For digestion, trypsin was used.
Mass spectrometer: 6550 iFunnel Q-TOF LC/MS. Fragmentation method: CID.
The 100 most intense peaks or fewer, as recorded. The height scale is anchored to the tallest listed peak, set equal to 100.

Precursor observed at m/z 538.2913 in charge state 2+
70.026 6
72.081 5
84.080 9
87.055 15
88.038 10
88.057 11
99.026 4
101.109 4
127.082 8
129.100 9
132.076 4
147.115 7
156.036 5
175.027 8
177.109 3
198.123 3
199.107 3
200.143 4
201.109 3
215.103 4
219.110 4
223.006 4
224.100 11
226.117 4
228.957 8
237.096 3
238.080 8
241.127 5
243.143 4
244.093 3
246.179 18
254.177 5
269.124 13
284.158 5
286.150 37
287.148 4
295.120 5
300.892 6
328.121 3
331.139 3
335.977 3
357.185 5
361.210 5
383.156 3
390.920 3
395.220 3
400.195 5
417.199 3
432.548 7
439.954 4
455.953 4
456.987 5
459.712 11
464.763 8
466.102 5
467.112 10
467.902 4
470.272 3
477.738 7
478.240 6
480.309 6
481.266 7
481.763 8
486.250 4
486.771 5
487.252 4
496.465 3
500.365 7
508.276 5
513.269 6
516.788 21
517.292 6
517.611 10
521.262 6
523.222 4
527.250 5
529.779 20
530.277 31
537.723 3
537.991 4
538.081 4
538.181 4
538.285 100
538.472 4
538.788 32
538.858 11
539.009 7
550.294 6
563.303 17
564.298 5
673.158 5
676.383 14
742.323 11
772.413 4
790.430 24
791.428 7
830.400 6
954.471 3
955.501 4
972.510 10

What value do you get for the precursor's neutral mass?
That works out to 1074.568 Da: (m/z − 1.00728) × 2.

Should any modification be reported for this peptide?
Yes. What should be reported: carbamylation on K2.

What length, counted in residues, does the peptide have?
9 residues in total.

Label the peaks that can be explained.
immonium V = 72.081 | immonium K-NH3 = 84.080 | a1 = 87.055 | immonium D = 88.038 | y1 = 147.115 | y2 = 246.179 | b2-NH3 = 269.124 | b2 = 286.150 | y3 = 361.210 | b3 = 400.195 | internal TTDV = 417.199 | y8^2 = 481.266 | y8^2+i = 481.763 | b4 = 513.269 | prec-NH3^2 = 529.779 | y5 = 563.303 | y6 = 676.383 | y7-H2O = 772.413 | y7 = 790.430 | y7+i = 791.428 | b7 = 830.400

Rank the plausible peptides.
NK[+43.0058]NITTDVK [probable, 85%]